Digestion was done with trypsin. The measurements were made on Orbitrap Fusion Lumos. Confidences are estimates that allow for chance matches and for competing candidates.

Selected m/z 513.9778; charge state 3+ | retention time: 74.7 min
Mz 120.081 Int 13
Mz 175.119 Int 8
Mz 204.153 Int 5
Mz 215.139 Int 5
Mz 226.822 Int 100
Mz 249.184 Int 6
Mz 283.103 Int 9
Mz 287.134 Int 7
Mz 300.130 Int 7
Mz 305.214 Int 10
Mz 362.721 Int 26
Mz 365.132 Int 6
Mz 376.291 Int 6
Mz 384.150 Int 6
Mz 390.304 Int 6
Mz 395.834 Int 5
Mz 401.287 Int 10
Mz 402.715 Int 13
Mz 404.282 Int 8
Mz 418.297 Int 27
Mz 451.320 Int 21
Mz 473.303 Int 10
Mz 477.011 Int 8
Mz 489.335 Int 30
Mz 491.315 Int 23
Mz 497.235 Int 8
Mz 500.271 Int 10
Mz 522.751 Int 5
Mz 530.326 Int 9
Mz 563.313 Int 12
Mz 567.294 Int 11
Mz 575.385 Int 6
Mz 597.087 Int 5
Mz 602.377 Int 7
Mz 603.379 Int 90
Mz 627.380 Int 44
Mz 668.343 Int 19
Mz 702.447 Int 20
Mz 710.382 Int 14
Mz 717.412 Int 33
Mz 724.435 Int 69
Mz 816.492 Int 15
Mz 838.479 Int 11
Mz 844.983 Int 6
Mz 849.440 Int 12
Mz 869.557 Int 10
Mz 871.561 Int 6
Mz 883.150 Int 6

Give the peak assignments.
175.119 -> y1; 401.287 -> y3; 530.326 -> y4; 627.380 -> y5; 724.435 -> y6; 362.721 -> y6^2+; 838.479 -> y7; 418.297 -> b1; 489.335 -> b2; 603.379 -> b3; 702.447 -> b4; 816.492 -> b5; 390.304 -> a1; 575.385 -> a3; 305.214 -> whole tag

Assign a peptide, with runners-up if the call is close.
(+304.21)-LANVNPPELLR - 99%